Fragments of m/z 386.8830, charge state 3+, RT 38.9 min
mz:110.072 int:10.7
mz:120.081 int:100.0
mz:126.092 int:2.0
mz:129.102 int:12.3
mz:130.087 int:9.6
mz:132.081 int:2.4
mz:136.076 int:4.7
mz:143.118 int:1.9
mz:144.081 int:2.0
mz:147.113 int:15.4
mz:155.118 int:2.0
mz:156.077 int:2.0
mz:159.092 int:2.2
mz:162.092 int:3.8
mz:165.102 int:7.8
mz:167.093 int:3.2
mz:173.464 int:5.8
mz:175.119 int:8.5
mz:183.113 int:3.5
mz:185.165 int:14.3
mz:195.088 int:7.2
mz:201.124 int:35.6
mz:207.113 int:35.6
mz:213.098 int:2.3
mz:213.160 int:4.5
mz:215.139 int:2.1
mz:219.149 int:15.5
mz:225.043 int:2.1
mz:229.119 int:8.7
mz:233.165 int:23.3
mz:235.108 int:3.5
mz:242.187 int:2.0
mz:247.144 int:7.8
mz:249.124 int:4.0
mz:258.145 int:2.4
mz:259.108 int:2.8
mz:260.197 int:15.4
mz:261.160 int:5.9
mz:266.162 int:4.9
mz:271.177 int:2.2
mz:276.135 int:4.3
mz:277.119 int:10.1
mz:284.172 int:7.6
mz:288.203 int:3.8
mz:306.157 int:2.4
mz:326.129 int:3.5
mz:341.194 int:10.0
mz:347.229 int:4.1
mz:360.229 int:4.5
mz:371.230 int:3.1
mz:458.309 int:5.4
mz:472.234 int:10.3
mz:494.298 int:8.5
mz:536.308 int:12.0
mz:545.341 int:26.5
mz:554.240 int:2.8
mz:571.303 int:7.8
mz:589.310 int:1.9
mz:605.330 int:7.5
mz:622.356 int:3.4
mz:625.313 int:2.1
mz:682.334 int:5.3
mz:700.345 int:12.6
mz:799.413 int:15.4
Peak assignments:
110.072  H immonium
120.081  F immonium
129.102  y1-H2O
130.087  y1-NH3
147.113  y1
167.093  GH-CO internal
185.165  IV-CO internal
195.088  GH internal
201.124  VE-CO internal
213.160  IV internal
219.149  a2
229.119  VE internal
233.165  FI-CO internal
247.144  b2
261.160  FI internal
266.162  y2-H2O
284.172  y2
326.129  MGH internal
341.194  y3
360.229  b3
472.234  y4
571.303  y5
682.334  y6-H2O
700.345  y6
799.413  y7
Peptide call: VFIVEVMGHK
Certainty: very strong
Could also be: none close
Modifications: none; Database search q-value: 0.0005; Observed mass: 1157.627 Da

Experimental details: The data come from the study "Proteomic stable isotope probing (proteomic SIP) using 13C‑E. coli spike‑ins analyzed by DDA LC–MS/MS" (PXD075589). Recorded for this sample: organism: mouse gut microbiome with Escherichia coli spike-in; material: feces peptides spiked with E. coli peptides; treatment: 13C-labeled E. coli peptide spike-in; dose: 2 atom% 13C. The digesting enzyme was trypsin. Recorded with HCD fragmentation (instrument: Orbitrap Fusion).